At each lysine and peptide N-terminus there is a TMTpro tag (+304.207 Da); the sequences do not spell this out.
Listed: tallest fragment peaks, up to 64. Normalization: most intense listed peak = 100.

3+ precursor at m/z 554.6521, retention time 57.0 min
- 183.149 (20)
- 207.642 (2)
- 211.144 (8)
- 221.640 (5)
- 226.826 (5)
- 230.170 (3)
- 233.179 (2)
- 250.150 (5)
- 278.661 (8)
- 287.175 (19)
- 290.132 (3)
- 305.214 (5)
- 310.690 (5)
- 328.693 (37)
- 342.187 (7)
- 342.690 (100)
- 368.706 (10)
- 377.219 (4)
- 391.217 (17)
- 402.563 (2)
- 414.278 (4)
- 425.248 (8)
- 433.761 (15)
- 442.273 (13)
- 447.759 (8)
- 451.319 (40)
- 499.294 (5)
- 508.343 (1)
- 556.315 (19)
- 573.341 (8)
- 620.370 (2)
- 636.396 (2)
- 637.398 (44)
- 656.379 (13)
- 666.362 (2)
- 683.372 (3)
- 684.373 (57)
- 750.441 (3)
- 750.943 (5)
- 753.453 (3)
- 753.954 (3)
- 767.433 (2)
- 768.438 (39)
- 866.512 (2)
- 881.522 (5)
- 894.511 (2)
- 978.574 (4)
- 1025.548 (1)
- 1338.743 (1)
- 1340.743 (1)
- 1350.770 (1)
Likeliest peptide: HGGQPIMWK
Confidence in the match: 0.99
Matched intensity: 74%; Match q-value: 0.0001; Organism: Bdellovibrio bacteriovorus; Order taken from the database: none
Explained peaks: int(PI-CO) 183.15, int(PI) 211.14, b1^2+ 221.64, b2^2+ 250.15, b3^2+ 278.66, tag ion 305.21, y2-NH3^2+ 310.69, b4^2+ 342.69, b5^2+ 391.22, a1 414.28, b1 442.27, b6^2+ 447.76, y1 451.32, b2 499.29, b3 556.32, y2-NH3 620.37, y2 637.40, a4 656.38, b4-H2O 666.36, b4 684.37, y3 768.44, a6 866.51, y4 881.52, b6 894.51, y5 978.57, b7 1025.55

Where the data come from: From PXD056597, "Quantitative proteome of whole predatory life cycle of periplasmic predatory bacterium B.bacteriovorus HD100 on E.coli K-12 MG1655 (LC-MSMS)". Derived from Bdellovibrio bacteriovorus HD100. Experimental condition: strain: HD100 and K-12 MG1655; material: cell pellet; genotype: wild type; medium: Ca/HEPES buffer. Proteins were digested with trypsin. The measurements were made on Orbitrap Fusion Lumos.